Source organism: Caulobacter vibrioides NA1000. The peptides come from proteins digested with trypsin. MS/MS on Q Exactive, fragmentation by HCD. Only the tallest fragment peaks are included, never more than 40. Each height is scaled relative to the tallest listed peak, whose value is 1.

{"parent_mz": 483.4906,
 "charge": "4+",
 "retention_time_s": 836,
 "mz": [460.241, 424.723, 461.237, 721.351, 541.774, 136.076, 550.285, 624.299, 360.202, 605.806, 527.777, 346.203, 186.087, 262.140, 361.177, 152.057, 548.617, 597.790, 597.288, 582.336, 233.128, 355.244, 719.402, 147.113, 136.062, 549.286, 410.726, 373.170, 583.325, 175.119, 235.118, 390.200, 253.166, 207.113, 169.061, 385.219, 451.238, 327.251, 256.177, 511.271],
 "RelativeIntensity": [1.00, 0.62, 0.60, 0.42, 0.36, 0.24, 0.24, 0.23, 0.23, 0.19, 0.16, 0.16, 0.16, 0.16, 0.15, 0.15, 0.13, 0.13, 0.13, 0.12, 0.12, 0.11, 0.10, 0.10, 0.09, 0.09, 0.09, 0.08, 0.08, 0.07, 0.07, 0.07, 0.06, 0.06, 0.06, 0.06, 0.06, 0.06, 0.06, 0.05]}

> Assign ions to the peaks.
147.113 (y1) | 262.140 (y2) | 390.200 (y3) | 461.237 (y4) | 624.299 (y5) | 721.351 (y6) | 361.177 (y6++) | 582.336 (b6) | 719.402 (b7) | 360.202 (b7++) | 424.723 (b8++) | 460.241 (b9++) | 541.774 (b10++) | 605.806 (b11++) | 373.170 (y3-NH3) | 253.166 (b2-NH3) | 175.119 (b3-H2O++) | 451.238 (b9-H2O++) | 597.288 (b11-NH3++) | 136.076 (imm. Y) | 597.790 (b11-NH3++ isotope)

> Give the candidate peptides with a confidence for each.
1. LRPSAGHEAYQPYAQDK (prob. 0.99)

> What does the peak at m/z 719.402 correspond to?
mz=719.402; ion=b7; description=the first 7 residues (LRPSAGH), charge 1+

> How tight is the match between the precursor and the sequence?
m/z (calc) = 483.4906; error = 0.0 ppm.

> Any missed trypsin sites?
Missed cleavages: none.

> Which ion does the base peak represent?
The ion at m/z 460.241 is b9++, corresponding to the first 9 residues (LRPSAGHEA), charge 2+.